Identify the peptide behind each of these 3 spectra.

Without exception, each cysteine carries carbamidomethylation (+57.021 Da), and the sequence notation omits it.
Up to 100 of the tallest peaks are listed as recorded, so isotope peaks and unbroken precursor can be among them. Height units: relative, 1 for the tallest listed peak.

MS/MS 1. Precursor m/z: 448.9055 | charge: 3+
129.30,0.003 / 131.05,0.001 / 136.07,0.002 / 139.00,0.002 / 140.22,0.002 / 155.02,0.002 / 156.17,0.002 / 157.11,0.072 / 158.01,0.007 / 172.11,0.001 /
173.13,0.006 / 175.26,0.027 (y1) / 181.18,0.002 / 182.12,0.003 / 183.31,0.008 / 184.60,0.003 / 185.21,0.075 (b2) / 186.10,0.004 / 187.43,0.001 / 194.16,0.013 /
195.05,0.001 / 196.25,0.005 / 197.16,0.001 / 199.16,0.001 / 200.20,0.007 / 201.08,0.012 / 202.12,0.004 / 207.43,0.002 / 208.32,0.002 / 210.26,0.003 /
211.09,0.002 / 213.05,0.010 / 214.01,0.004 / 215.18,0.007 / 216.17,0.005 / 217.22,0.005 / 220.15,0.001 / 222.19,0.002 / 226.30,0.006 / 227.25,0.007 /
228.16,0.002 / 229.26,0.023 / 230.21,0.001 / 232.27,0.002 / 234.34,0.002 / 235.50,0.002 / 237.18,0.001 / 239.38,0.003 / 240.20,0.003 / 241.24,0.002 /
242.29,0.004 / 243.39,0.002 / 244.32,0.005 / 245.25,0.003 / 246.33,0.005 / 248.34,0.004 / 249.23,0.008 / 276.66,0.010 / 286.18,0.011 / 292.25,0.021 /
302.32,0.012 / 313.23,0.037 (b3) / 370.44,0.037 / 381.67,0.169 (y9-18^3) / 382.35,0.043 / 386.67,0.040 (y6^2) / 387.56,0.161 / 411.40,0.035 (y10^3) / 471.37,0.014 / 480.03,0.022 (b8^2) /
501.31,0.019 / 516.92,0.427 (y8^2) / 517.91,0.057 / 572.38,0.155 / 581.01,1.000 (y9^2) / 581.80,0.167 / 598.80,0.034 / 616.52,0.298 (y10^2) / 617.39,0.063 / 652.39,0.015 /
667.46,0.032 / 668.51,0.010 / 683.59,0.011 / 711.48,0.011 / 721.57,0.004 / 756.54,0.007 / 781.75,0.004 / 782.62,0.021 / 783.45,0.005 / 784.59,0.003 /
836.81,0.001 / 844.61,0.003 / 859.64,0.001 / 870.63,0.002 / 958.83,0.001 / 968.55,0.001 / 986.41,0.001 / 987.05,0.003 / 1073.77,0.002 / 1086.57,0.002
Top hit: LAQFLRDNPDR 99%

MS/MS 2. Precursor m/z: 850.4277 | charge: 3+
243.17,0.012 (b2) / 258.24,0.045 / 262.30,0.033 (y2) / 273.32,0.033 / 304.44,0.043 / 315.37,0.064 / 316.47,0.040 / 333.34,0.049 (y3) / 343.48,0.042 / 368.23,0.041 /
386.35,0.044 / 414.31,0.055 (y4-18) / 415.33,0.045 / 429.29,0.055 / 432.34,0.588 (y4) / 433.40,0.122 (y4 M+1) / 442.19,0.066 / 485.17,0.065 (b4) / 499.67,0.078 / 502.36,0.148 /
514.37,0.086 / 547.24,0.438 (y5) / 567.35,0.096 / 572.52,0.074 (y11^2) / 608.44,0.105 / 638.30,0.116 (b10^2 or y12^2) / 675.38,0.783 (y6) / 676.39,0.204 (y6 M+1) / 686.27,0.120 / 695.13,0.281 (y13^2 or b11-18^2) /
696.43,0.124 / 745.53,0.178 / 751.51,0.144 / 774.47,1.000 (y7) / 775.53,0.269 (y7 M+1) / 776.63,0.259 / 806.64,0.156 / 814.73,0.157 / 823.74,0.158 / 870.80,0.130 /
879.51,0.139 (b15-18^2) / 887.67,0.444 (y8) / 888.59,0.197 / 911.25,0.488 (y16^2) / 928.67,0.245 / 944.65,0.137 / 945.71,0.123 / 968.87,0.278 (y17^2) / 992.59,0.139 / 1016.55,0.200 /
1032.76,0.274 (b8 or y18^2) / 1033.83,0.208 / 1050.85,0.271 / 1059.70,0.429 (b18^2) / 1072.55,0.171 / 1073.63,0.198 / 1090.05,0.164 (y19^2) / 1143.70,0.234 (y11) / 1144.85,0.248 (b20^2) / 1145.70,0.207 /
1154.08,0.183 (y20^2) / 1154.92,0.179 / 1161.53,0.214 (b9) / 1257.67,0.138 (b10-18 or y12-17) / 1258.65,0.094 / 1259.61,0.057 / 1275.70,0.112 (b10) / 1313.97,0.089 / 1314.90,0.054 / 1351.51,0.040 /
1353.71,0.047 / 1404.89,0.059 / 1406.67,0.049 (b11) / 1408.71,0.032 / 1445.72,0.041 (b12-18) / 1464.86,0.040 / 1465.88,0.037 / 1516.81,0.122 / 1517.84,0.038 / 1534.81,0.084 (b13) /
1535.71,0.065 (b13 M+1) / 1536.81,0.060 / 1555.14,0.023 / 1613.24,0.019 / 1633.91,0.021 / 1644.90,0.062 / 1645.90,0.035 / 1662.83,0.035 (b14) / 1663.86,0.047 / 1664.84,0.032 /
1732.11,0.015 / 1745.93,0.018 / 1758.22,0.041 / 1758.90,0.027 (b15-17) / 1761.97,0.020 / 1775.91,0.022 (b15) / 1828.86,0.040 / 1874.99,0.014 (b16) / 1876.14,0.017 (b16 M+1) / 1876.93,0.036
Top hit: EIELEDRFENMGAQLVKDVASR 99%

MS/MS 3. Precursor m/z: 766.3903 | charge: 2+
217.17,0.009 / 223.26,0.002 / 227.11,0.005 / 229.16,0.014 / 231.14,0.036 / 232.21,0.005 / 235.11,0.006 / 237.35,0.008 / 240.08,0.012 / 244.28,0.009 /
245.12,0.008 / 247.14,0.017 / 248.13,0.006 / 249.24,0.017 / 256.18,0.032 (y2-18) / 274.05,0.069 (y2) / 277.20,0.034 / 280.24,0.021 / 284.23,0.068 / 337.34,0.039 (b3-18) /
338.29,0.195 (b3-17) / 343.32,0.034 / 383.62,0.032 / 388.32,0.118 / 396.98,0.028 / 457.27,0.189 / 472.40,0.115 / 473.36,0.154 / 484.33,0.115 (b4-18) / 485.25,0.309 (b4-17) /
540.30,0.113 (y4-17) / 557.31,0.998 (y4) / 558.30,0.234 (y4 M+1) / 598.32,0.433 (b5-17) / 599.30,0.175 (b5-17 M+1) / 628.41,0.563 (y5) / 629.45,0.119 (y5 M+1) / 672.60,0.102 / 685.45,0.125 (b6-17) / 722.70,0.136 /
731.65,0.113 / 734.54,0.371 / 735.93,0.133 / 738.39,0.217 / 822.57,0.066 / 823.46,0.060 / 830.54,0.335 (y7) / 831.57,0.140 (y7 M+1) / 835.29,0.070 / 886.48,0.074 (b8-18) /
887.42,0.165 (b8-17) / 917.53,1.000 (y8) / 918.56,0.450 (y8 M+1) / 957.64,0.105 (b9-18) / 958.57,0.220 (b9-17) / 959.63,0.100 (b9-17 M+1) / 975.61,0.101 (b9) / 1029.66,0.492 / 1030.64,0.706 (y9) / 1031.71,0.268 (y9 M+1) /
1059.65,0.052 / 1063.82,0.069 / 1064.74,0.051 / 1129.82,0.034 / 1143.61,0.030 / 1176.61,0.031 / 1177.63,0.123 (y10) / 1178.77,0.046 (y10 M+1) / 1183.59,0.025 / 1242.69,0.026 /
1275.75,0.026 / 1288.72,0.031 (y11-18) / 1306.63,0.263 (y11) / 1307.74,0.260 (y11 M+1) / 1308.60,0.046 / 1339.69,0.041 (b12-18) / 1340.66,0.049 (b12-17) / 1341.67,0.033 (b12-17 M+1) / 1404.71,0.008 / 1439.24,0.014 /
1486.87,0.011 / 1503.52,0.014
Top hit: QPEFLSAMAPWVR 99%

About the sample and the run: Proteins were digested with trypsin. Note that the instrument was LTQ Orbitrap Velos. The fragment scans are low resolution (about ±0.5 m/z).